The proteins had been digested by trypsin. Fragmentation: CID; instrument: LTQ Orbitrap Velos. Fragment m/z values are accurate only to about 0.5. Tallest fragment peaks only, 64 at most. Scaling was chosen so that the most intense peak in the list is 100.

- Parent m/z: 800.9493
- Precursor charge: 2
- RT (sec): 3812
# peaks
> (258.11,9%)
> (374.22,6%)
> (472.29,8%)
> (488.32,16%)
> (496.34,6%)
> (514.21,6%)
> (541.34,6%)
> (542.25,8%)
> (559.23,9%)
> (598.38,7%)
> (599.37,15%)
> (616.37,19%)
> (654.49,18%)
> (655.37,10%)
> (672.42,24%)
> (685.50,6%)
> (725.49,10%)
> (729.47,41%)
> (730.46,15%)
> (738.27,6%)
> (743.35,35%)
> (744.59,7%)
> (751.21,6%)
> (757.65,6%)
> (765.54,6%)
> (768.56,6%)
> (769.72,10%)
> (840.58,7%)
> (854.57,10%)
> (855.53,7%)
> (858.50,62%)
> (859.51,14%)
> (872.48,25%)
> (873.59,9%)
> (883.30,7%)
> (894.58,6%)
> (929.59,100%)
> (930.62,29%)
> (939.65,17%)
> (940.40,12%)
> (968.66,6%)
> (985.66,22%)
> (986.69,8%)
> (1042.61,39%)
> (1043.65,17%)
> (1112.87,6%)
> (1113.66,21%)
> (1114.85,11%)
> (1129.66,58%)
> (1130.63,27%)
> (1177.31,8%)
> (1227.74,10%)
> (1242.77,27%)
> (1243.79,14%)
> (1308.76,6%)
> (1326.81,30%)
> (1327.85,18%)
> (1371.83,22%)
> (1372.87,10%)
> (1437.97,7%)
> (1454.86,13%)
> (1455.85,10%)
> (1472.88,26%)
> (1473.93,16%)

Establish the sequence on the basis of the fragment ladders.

The precursor ion at m/z 800.9493 carries charge 2+, so its neutral mass is 1599.884 Da.

y series (read from the C-terminus; start 19.018, water plus a proton):
y(n) 374.22: +355.20 = unidentified residues
y(n) 488.32: +114.10 = N
y(n) 616.37: +128.05 = K/Q
y(n) 729.47: +113.10 = L/I
y(n) 858.50: +129.03 = E
y(n) 929.59: +71.09 = A
y(n) 1042.61: +113.02 = L/I
y(n) 1129.66: +87.05 = S
y(n) 1242.77: +113.11 = L/I
y(n) 1371.83: +129.06 = E
y(n) 1472.88: +101.05 = T
Interval from the last y ion to the full peptide (MH+): 128.01 = K/Q

Take a proton (1.007) as the start and read the b series from the N-terminus:
b(n) 472.29: +471.28 = unidentified residues
b(n) 559.23: +86.94 = S
b(n) 672.42: +113.19 = L/I
b(n) 743.35: +70.93 = A
b(n) 872.48: +129.13 = E
b(n) 985.66: +113.18 = L/I
b(n) 1113.66: +128.00 = K/Q
b(n) 1227.74: +114.08 = N
b(n) 1326.81: +99.07 = V
b(n) 1454.86: +128.05 = K/Q
Last b -> MH+ - H2O (whole peptide): 128.02 = K/Q

The matching sequence is KTELSLAELQNVQK, which has a calculated mass of 1599.883 Da. These steps cannot tell L from I or K from Q.

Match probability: 0.99
Fragment annotation: 258.11 -> y2-NH3, 374.22 -> y3, 472.29 -> b4, 488.32 -> y4, 541.34 -> b5-H2O, 542.25 -> b5-NH3, 559.23 -> b5, 598.38 -> y5-H2O, 599.37 -> y5-NH3, 616.37 -> y5, 654.49 -> b6-H2O, 672.42 -> b6, 725.49 -> b7-H2O, 729.47 -> y6, 730.46 -> y6 iso1, 743.35 -> b7, 840.58 -> y7-H2O, 854.57 -> b8-H2O, 858.50 -> y7, 859.51 -> y7 iso1, 872.48 -> b8, 873.59 -> b8 iso1, 929.59 -> y8, 930.62 -> y8 iso1, 968.66 -> b9-NH3, 985.66 -> b9, 986.69 -> b9 iso1, 1042.61 -> y9, 1043.65 -> y9 iso1, 1113.66 -> b10, 1114.85 -> b10 iso1, 1129.66 -> y10, 1130.63 -> y10 iso1, 1227.74 -> b11, 1242.77 -> y11, 1243.79 -> y11 iso1, 1308.76 -> b12-H2O, 1326.81 -> b12, 1327.85 -> b12 iso1, 1371.83 -> y12, 1372.87 -> y12 iso1, 1454.86 -> b13, 1472.88 -> y13, 1473.93 -> y13 iso1